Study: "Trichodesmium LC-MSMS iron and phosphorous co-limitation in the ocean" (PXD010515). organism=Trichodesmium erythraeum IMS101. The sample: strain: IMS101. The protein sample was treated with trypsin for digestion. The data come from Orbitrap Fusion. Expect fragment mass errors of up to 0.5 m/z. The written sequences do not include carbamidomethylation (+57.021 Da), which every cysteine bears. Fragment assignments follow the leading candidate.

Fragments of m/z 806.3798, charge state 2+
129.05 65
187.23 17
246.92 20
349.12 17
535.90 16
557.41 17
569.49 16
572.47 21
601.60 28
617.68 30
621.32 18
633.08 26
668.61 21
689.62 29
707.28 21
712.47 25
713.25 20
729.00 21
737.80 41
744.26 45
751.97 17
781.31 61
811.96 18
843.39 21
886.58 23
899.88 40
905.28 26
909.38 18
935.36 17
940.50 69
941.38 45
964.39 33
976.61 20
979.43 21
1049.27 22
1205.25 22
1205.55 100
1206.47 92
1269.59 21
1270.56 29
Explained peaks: 781.31 -> y6, 1269.59 -> y10, 569.49 -> b5, 707.28 -> y5-NH3, 187.23 -> a2
Top hit: TLKPEM[Oxidation]DGLFCER
ID confidence: 90%
Chemical formula: C68H110N18O23S2
Calculated monoisotopic mass: 1610.7433 Da
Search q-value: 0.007
Species: Trichodesmium erythraeum
Precursor neutral mass: 1610.745 Da
Residues the ladder does not order: T1-K3, P4-E5, M6-D7, G8-R13